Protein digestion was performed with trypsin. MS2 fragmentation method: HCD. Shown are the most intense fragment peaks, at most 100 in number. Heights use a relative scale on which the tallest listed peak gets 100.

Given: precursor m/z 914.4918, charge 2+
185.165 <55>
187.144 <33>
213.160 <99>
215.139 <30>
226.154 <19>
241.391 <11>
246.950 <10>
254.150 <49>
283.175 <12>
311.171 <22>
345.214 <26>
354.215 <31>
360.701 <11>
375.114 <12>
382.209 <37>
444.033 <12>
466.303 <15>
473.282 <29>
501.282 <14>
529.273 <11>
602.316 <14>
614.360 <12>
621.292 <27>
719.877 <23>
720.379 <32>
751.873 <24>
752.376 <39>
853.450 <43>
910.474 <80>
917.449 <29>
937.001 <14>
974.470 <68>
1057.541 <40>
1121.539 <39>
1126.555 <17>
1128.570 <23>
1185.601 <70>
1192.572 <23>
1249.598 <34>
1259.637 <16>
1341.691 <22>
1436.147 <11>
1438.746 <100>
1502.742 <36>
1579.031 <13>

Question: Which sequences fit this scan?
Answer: VLIPGVGAFGPAM(ox)EALNR
Match confidence: very high, 99%

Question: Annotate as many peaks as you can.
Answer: a2 = 185.165; b2 = 213.160; internal PGV = 254.150; internal PGVG = 311.171; internal PGVGA = 382.209; y4 = 473.282; internal PGVGAF = 529.273; y15-CH4SO²⁺ = 719.877; y15-CH4SO²⁺ M+1 = 720.379; y15²⁺ = 751.873; y15²⁺ M+1 = 752.376; y8-CH4SO = 853.450; y9-CH4SO = 910.474; y8 = 917.449; y9 = 974.470; y10-CH4SO = 1057.541; y10 = 1121.539; y12-CH4SO = 1185.601; y11 = 1192.572; y12 = 1249.598; y14-CH4SO = 1341.691; y15-CH4SO = 1438.746; y15 = 1502.742

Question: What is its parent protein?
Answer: Imidazole glycerol phosphate synthase subunit HisH (hisH, Q8KF56), residues 41 to 58.

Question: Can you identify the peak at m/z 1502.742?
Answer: The peak at m/z 1502.742 is the ion y15, which here means the last 15 residues (PGVGAFGPAMEALNR), charge 1+.